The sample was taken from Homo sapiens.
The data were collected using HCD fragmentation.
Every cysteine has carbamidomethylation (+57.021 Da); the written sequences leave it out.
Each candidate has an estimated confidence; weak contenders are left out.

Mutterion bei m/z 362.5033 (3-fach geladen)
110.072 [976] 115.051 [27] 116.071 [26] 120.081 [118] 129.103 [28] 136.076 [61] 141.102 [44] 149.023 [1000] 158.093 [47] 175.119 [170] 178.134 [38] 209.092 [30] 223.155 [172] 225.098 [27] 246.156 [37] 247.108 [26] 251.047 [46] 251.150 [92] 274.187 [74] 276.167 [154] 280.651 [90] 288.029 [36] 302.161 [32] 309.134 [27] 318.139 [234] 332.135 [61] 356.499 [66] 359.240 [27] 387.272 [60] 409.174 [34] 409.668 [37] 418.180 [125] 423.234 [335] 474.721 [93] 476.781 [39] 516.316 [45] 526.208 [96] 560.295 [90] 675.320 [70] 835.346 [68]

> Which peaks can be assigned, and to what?
175.119 y1 +R, 276.167 y2 +T, 423.234 y3 +F, 560.295 y4 +H, 280.651 y4^2, 675.320 y5 +D, 835.346 y6 +C, 418.180 y6^2, 474.721 y7^2 +I, 251.150 b2 +HI, 526.208 b4 +CD, 332.135 b5^2 +H, 158.093 y1-17, 409.174 y6-18^2, 409.668 y6-17^2, 223.155 a2, 356.499 p-18^3, 110.072 Imm-H, 120.081 Imm-F

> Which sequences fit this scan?
1. HICDHFTR (0.99)

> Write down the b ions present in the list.
b2, b4 and b5.

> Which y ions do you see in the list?
y1, y2, y3, y4, y5, y6 and y7.